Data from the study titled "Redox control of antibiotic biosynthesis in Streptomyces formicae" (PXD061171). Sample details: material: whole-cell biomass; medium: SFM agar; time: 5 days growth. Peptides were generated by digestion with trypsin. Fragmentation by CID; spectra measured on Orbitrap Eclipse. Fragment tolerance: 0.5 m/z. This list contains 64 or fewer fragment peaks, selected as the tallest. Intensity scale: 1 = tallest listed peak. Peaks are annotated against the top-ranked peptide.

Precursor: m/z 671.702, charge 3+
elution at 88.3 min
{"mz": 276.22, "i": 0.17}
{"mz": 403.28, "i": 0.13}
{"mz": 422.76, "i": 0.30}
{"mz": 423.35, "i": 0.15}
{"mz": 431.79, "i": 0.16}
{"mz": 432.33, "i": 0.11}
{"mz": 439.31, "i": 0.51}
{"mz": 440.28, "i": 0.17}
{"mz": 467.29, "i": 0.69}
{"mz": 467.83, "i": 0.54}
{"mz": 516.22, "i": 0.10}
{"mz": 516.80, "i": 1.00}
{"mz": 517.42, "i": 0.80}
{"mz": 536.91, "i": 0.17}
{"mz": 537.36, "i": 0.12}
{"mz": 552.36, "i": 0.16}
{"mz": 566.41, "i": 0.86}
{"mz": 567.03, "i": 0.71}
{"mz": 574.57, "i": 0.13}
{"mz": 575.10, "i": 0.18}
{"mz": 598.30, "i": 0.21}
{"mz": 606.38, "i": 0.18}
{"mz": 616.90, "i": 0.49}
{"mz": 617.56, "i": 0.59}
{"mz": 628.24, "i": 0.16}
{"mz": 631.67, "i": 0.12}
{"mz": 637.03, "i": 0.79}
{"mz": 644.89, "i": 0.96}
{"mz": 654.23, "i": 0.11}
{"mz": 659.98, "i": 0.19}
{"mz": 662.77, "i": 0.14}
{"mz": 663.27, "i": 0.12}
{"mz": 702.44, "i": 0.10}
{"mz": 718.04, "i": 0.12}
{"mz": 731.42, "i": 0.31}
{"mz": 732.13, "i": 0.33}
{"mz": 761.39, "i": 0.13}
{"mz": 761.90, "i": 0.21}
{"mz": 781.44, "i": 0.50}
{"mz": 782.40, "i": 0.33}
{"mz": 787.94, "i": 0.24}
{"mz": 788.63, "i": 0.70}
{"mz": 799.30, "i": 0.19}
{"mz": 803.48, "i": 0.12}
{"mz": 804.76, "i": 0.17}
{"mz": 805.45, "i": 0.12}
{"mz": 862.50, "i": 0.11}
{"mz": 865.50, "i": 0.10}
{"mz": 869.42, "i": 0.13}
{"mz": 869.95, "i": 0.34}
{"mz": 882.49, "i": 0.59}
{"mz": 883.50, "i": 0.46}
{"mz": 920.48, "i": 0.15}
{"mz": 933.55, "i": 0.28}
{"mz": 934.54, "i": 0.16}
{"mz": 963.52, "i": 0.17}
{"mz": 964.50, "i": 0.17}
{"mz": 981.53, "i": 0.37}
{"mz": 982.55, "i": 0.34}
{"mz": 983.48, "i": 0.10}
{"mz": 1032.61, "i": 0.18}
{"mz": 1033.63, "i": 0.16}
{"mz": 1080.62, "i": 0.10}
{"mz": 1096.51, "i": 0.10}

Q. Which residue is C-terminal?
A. Arginine, R.

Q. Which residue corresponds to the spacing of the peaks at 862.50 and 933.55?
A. The gap equals 71.05 and corresponds to alanine (A), which has a residue mass of 71.04.

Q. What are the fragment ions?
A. 516.80 [b7^2], 566.41 [b8^2], 882.49 [y7], 439.31 [y3], 781.44 [y6], 616.90 [b9^2], 981.53 [y8], 869.95 [b13^2], 731.42 [b11^2 or b4-H2O], 933.55 [b6], 787.94 [b12^2], 1032.61 [b7], 276.22 [y2], 964.50 [y8-NH3], 963.52 [y8-H2O], 440.28 [y3 M+1], 934.54 [b6 M+1], 552.36 [y4], 862.50 [b5], 865.50 [y7-NH3], 1080.62 [y9]

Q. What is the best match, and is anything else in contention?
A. [TMTpro]-DELSLAVVTNDIYTR [99%]

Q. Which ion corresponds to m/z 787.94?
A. The ion at m/z 787.94 is b12^2, corresponding to the first 12 residues (DELSLAVVTNDI), charge 2+.

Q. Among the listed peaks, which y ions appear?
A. y2, y3, y4, y6, y7, y8 and y9.

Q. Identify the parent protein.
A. Urease accessory protein UreG (ureG, A0A291Q0X2), residues 52 to 66.